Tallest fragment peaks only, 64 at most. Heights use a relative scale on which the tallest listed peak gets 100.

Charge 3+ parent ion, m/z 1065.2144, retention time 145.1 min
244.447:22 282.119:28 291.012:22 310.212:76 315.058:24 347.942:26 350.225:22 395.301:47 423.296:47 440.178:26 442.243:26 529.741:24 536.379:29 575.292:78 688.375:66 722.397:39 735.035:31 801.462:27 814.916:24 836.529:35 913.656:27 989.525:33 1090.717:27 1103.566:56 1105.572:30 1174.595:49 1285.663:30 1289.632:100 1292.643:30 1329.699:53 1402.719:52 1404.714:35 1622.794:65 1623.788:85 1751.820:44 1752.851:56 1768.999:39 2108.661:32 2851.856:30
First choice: IPVLIGSGVTYDNIEGYLDANGMIIGSHFK
Confidence: confident, 99%
PTMs: none
Molecular formula: C145H225N35O44S
Calculated monoisotopic mass: 3192.6165 Da
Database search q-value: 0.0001
Protein: Zgc:162297 (zgc:162297, A0A671U2T2)
Marked peaks:
- 575.292: y5
- 688.375: y6
- 801.462: y7
- 989.525: y9
- 1103.566: y10
- 1174.595: y11
- 1289.632: y12
- 1402.719: y13
- 1622.794: y15
- 1751.820: y16
- 310.212: b3
- 423.296: b4
- 536.379: b5
- 836.529: b9
- 1329.699: b13
- 395.301: a4
- 282.119: int(GSH)
- 1623.788: y15 isotope

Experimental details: Species sampled: Sparus aurata. Sample conditions: material: liver; trial: overcrowding; time: 54 days. Enzyme used for proteolysis: trypsin. The mass spectrometer was Q Exactive.